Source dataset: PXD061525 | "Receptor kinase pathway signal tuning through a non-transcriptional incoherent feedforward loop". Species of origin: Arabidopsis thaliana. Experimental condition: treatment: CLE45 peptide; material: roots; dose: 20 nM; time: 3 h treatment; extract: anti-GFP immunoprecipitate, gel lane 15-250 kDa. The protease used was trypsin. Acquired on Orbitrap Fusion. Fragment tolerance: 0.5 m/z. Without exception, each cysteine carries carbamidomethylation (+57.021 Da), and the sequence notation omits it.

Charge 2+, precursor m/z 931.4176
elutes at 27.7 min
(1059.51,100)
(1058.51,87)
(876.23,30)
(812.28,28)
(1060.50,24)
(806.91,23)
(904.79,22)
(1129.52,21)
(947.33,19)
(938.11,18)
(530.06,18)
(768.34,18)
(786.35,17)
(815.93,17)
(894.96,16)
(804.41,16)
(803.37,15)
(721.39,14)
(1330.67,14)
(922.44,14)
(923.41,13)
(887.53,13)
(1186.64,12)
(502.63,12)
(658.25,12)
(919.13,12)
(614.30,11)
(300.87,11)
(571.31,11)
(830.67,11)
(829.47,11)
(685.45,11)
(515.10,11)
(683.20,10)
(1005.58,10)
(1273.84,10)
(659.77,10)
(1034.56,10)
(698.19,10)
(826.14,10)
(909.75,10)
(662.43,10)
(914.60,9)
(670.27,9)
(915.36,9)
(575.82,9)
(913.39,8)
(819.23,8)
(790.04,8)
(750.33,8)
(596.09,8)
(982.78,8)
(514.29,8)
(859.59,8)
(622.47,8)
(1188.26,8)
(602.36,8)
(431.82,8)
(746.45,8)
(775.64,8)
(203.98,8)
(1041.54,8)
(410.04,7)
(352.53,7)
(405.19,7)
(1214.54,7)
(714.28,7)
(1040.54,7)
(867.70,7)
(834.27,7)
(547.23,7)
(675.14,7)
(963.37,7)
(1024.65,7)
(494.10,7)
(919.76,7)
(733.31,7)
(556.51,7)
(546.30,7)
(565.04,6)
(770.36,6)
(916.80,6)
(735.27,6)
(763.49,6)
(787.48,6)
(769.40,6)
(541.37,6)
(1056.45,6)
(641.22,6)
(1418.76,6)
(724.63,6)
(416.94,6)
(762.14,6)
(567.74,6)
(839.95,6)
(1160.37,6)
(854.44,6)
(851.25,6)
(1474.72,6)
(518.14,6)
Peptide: QDGSGSGSGAPGTGGGNLETR (confident)
Mods: none
Elemental formula: C71H116N26O33
Calculated monoisotopic mass: 1860.8198 Da
Matched intensity: 38%
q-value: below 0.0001
Precursor neutral mass: 1860.821 Da
Order not shown by the fragments: Q1-S4, G5-S6, P11-T13, G15-L18, E19-R21
Peak identities: y3 405.19; b6-H2O 514.29; b6-NH3 515.10; y11²⁺ 530.06; b7-H2O 571.31; y5-H2O 614.30; b8-H2O 658.25; b9 733.31; y7 746.45; b10-H2O or y8-NH3 786.35; y8 803.37; b10 804.41; y9-NH3 887.53; prec-H2O²⁺ 922.44; y11-H2O 1040.54; y11 1058.51; b13 1059.51; b13 13C 1060.50; y12 1129.52; y13 1186.64; y14 1273.84; y15 1330.67; y17 1474.72